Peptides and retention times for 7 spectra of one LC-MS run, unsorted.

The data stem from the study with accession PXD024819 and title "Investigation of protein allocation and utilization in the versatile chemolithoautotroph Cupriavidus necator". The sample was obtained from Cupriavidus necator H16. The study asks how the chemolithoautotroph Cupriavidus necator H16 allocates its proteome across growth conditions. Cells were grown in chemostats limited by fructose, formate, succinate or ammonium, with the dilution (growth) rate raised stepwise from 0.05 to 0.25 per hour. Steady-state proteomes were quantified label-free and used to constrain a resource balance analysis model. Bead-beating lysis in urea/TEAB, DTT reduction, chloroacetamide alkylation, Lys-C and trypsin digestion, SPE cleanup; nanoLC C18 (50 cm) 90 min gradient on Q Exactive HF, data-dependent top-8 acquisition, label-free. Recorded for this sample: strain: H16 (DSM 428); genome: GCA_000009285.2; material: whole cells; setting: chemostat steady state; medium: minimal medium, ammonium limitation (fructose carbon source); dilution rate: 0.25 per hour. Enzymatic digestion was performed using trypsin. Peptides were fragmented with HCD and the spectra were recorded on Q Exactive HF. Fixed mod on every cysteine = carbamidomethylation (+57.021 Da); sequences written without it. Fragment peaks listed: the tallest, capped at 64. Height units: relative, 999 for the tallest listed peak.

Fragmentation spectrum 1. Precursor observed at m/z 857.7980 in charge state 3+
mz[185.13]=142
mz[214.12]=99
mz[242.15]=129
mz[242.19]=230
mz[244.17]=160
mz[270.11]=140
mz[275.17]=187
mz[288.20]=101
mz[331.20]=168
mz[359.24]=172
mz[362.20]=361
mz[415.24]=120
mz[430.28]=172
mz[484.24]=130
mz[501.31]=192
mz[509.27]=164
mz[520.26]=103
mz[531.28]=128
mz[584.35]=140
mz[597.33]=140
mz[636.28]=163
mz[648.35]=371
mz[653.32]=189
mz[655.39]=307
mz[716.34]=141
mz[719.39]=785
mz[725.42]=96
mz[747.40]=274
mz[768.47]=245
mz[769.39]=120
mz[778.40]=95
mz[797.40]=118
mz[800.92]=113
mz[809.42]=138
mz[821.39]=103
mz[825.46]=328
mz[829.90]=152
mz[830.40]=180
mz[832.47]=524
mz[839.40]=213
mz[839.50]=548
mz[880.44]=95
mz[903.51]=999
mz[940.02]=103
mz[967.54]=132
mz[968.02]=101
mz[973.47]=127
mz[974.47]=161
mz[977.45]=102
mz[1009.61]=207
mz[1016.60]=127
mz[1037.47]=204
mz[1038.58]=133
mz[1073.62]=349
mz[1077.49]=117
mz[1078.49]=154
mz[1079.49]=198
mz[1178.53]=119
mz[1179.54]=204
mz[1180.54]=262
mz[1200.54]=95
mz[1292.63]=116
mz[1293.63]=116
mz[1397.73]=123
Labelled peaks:
288.20: y(2)
359.24: y(3)
430.28: y(4)
501.31: y(5)
648.35: y(6)
719.39: y(7)
832.47: y(8)
903.51: y(9)
1073.62: y(11)
242.19: b(2)
725.42: b(7)
967.54: b(9)
1038.58: b(10)
1397.73: b(14)
778.40: b(16)++
584.35: y(6)-CH4SO
655.39: y(7)-CH4SO
768.47: y(8)-CH4SO
839.50: y(9)-CH4SO
1009.61: y(11)-CH4SO
769.39: b(16)-H2O++
214.12: int AAA
242.15: int GIA
270.11: int PGD
484.24: int PGDTL
597.33: int PGDTLI
Possible peptides:
- IKPGDTLIEATSGNTGIALAM(+15.99)AAAIR | 99%
RT (min): 51.5

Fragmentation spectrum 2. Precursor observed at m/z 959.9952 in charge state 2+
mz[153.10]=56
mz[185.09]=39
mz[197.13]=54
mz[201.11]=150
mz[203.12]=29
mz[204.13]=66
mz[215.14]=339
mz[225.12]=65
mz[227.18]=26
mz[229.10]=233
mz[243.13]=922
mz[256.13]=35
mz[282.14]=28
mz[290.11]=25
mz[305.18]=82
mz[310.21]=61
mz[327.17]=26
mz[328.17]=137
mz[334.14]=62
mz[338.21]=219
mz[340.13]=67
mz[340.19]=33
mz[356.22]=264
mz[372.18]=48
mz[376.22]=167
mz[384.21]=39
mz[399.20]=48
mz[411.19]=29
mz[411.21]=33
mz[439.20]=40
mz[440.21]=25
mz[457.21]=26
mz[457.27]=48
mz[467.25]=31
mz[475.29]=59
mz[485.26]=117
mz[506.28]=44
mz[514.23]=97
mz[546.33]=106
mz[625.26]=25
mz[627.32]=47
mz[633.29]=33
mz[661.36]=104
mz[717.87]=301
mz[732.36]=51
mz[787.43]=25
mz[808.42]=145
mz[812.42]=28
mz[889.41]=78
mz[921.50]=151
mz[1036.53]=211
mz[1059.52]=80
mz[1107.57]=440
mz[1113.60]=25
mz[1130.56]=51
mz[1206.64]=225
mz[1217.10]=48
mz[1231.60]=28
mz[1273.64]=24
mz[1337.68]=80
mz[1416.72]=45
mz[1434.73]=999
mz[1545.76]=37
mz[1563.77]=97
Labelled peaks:
204.13: y(2)
305.18: y(3)
376.22: y(4)
475.29: y(5)
546.33: y(6)
661.36: y(7)
808.42: y(8)
921.50: y(9)
1036.53: y(10)
1107.57: y(11)
1206.64: y(12)
1337.68: y(13)
1434.73: y(14)
717.87: y(14)++
1563.77: y(15)
243.13: b(2)
356.22: b(3)
485.26: b(4)
812.42: b(7)
1416.72: y(14)-H2O
1545.76: y(15)-H2O
225.12: b(2)-H2O
338.21: b(3)-H2O
467.25: b(4)-H2O
215.14: a(2)
457.27: a(4)
201.11: int PM-CO
227.18: int LL
229.10: int PM
328.17: int PMV
340.19: int LEP
399.20: int PMVA
457.21: int EPMV
514.23: int PMVAD
627.32: int PMVADL
Possible peptides:
- ELLEPMVADLFDAVATGK | 99%
RT (min): 75.7

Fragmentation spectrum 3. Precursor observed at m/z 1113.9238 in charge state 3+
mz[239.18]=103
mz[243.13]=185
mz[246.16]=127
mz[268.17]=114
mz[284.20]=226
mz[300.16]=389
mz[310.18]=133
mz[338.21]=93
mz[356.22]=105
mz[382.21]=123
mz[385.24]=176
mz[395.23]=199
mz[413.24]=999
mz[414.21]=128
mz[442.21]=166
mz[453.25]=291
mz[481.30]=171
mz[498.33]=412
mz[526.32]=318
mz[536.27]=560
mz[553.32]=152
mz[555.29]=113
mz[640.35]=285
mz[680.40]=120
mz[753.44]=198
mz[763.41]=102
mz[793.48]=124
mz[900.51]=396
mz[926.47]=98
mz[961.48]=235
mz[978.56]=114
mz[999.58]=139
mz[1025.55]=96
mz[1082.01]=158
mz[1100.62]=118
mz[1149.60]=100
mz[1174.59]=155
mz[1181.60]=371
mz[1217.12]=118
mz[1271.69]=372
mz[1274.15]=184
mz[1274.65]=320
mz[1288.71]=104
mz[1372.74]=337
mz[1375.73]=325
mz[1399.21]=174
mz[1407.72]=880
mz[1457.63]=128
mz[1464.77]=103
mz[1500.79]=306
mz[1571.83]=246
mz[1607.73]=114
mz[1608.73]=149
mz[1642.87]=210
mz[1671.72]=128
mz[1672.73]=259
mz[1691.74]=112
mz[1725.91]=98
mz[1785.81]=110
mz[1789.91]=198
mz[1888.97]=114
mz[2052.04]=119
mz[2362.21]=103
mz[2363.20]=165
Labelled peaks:
246.16: y(2)
553.32: y(5)
640.35: y(6)
753.44: y(7)
900.51: y(8)
999.58: y(9)
1100.62: y(10)
1271.69: y(12)
1372.74: y(13)
1500.79: y(14)
1571.83: y(15)
1642.87: y(16)
1789.91: y(17)
1888.97: y(18)
2052.04: y(19)
2362.21: y(23)
1181.60: y(23)++
1217.12: y(24)++
1274.15: y(25)++
1407.72: y(28)++
284.20: b(3)
413.24: b(4)
526.32: b(5)
793.48: b(8)
978.56: b(10)
1725.91: y(17)-CH4SO
1149.60: y(23)-CH4SO++
1375.73: y(28)-CH4SO++
1399.21: y(28)-NH3++
395.23: b(4)-H2O
385.24: a(4)
498.33: a(5)
243.13: int IE
268.17: int PAV
300.16: int GIE
338.21: int IEL-H2O
356.22: int IEL
382.21: int PAVN
453.25: int PAVNA
1274.65: y(25)++ 13C
2363.20: y(23) 13C
Possible peptides:
- LGIELPAVNAPAAAYVM(+15.99)AAQTGNTVFLSGHIAR | 99%
RT (min): 61.1

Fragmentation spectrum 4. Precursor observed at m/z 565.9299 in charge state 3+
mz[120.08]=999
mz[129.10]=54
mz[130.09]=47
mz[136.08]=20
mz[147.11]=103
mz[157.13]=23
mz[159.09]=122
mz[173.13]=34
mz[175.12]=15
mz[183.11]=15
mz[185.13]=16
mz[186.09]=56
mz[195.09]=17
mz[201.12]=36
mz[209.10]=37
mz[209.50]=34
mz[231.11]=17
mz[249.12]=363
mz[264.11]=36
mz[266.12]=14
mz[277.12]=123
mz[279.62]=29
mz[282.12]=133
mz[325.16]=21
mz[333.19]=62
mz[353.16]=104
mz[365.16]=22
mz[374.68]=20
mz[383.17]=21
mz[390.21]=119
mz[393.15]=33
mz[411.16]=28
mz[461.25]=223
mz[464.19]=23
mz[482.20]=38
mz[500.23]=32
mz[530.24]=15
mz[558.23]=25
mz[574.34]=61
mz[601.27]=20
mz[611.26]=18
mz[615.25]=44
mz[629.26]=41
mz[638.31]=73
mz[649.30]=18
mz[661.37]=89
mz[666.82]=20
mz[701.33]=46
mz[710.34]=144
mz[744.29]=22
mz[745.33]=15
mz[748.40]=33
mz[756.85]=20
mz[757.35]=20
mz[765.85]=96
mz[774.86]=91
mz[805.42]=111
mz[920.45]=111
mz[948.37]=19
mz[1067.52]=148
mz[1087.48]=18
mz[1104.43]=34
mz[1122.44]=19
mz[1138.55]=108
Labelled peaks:
147.11: y(1)
333.19: y(2)
390.21: y(3)
461.25: y(4)
574.34: y(5)
661.37: y(6)
748.40: y(7)
805.42: y(8)
920.45: y(9)
1067.52: y(10)
1138.55: y(11)
638.31: y(12)++
666.82: y(13)++
710.34: y(14)++
774.86: y(15)++
277.12: b(2)
558.23: b(5)
279.62: b(5)++
629.26: b(6)
1122.44: b(11)
129.10: y(1)-H2O
130.09: y(1)-NH3
701.33: y(14)-H2O++
765.85: y(15)-H2O++
611.26: b(6)-H2O
1104.43: b(11)-H2O
249.12: a(2)
530.24: a(5)
601.27: a(6)
157.13: int IA-CO
173.13: int SI-CO
183.11: int SI-H2O
185.13: int IA
195.09: int GH
201.12: int SI
209.10: int HA
264.11: int SGH-H2O
266.12: int GHA
282.12: int SGH
353.16: int SGHA
411.16: int ESGH
120.08: imm(F)
159.09: imm(W)
Possible peptides:
- FESGHAFDGSSIAGWK | 99%
RT (min): 38.7

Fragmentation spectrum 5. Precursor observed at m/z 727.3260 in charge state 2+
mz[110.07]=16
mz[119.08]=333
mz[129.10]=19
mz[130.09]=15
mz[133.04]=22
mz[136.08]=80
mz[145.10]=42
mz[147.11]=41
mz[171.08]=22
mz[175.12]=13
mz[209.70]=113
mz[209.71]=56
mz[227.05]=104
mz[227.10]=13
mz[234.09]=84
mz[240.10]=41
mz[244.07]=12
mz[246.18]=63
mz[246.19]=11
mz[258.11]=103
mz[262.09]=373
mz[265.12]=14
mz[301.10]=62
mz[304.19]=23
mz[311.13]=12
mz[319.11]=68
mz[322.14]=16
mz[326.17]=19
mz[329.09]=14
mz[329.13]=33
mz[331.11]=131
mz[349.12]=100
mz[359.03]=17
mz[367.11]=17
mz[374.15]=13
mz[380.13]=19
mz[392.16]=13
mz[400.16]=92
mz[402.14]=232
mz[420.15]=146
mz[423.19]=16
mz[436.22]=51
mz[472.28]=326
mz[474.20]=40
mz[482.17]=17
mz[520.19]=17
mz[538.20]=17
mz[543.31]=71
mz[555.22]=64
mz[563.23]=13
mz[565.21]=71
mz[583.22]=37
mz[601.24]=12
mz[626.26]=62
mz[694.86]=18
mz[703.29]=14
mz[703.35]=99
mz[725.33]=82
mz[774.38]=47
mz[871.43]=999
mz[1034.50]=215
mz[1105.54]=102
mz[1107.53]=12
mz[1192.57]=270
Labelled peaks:
147.11: y(1)
246.18: y(2)
472.28: y(4)
543.31: y(5)
703.35: y(6)
774.38: y(7)
871.43: y(8)
436.22: y(8)++
1034.50: y(9)
1105.54: y(10)
1192.57: y(11)
262.09: b(2)
349.12: b(3)
420.15: b(4)
583.22: b(5)
129.10: y(1)-H2O
130.09: y(1)-NH3
244.07: b(2)-H2O
331.11: b(3)-H2O
402.14: b(4)-H2O
565.21: b(5)-H2O
234.09: a(2)
392.16: a(4)
555.22: a(5)
227.10: int PE
301.10: int CSA-H2O
319.11: int CSA
322.14: int SAY
326.17: int PEV
329.13: int PAC
400.16: int PACA
482.17: int CSAY
626.26: int PACAPE
133.04: imm(C(cam))
136.08: imm(Y)
Possible peptides:
- TCSAYPACAPEVK | 99%
RT (min): 27.2

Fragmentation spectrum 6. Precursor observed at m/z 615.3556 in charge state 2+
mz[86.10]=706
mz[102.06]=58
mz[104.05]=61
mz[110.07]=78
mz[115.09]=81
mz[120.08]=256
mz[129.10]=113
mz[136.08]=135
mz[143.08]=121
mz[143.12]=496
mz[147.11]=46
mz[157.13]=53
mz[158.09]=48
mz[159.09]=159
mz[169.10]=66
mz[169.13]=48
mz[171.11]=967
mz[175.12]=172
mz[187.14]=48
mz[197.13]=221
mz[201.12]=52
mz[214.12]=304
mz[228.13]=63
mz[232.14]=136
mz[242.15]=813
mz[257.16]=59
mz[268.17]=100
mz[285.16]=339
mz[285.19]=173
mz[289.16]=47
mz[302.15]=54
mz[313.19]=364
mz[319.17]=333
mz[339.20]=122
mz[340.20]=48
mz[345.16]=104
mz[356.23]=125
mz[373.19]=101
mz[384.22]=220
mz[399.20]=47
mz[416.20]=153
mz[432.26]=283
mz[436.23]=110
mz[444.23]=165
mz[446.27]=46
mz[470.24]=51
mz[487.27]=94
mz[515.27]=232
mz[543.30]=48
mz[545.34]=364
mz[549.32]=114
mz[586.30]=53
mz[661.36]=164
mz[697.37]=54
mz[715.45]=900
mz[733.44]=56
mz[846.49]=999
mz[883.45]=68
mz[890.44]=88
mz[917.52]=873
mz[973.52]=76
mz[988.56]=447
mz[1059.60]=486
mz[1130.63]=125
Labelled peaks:
175.12: y(1)
232.14: y(2)
319.17: y(3)
432.26: y(4)
545.34: y(5)
715.45: y(7)
846.49: y(8)
917.52: y(9)
988.56: y(10)
1059.60: y(11)
1130.63: y(12)
171.11: b(2)
242.15: b(3)
313.19: b(4)
384.22: b(5)
515.27: b(6)
158.09: y(1)-NH3
302.15: y(3)-NH3
143.12: a(2)
285.19: a(4)
356.23: a(5)
487.27: a(6)
115.09: int AA-CO
143.08: int AA
201.12: int LS
214.12: int AAA
285.16: int AAAA
345.16: int AAAM
373.19: int AAMV
86.10: imm(L/I)
104.05: imm(M)
Possible peptides:
- VAAAAMVALLSGR | 99%
RT (min): 55.0

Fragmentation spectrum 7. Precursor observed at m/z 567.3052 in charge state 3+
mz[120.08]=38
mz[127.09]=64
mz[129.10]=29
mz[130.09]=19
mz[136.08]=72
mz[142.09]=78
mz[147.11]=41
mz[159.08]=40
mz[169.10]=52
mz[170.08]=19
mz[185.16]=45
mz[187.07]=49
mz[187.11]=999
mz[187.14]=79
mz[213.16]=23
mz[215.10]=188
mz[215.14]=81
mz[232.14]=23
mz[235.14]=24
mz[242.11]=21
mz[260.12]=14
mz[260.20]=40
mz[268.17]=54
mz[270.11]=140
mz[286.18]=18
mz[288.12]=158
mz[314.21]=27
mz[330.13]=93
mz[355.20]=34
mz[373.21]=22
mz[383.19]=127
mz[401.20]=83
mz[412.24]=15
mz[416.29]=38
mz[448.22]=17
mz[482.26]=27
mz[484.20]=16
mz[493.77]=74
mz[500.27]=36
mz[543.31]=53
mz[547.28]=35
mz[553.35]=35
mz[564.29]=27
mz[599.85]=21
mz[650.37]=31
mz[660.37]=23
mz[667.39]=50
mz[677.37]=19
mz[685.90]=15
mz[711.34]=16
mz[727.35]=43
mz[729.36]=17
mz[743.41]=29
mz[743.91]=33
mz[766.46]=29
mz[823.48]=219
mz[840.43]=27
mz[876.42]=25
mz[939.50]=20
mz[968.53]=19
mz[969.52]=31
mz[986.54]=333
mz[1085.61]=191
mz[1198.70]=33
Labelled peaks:
147.11: y(1)
260.20: y(2)
416.29: y(4)
553.35: y(5)
667.39: y(6)
766.46: y(7)
823.48: y(8)
412.24: y(8)++
986.54: y(9)
493.77: y(9)++
1085.61: y(10)
543.31: y(10)++
1198.70: y(11)
599.85: y(11)++
650.37: y(12)++
685.90: y(13)++
743.41: y(14)++
215.10: b(2)
330.13: b(3)
129.10: y(1)-H2O
130.09: y(1)-NH3
969.52: y(9)-NH3
484.20: b(5)-H2O
187.11: a(2)
159.08: int DA-CO
185.16: int IV-CO
187.07: int DA
187.14: int TI-CO
213.16: int IV
215.14: int TI
268.17: int ATI-H2O
270.11: int DAT-H2O
286.18: int ATI
288.12: int DAT
314.21: int TIV
401.20: int DATI
136.08: imm(Y)
743.91: y(14)++ 13C
Possible peptides:
- DVDATIVYGVNHGVLK | 99%
RT (min): 43.9